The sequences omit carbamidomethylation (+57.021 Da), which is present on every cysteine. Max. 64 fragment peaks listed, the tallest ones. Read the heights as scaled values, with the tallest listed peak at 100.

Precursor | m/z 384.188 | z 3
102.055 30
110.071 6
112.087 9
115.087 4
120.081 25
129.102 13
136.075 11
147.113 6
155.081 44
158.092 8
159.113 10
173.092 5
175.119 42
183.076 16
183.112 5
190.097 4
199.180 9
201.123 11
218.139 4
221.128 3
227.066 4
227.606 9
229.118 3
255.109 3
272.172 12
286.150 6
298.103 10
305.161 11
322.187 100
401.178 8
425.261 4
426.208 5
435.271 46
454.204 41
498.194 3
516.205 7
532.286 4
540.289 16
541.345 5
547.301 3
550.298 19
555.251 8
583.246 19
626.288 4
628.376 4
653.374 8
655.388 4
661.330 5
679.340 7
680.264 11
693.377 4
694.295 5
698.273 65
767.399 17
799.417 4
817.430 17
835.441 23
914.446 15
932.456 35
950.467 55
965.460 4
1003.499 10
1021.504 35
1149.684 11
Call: EADREDLFR - 0.99
Formula: C48H75N15O18; Intensity explained: 72%; Backbone bonds with an ion: 8 of 8; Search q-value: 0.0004
Ions assigned:
102.055	a1
112.087	imm(R-NH3)
120.081	imm(F)
158.092	y1-NH3
173.092	a2
175.119	y1
183.076	b2-H2O
201.123	internal DL-CO
218.139	y3++
227.606	b4-H2O++
229.118	internal DL
286.150	internal RE
298.103	b3-H2O
305.161	y2-NH3
322.187	y2
401.178	internal DRE
435.271	y3
454.204	b4-H2O
516.205	internal DRED
532.286	y4-H2O
550.298	y4
583.246	b5-H2O
661.330	y5-H2O
679.340	y5
698.273	b6-H2O
817.430	y6-H2O
835.441	y6
932.456	y7-H2O
950.467	y7
1003.499	y8-H2O
1021.504	y8

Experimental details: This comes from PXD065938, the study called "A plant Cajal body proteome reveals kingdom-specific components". The sample is from Nicotiana benthamiana. Experimental condition: material: leaf nuclear fractions and isolated Cajal bodies; extract: fluorescence-activated sorted nuclei and particles, crosslink reversed; method: label-free, Orbitrap Exploris 480, top20 HCD; pooled peak list. The proteins underwent trypsin digestion. Multiply charged fragments may be listed at their singly charged m/z, since the data were charge-deconvoluted.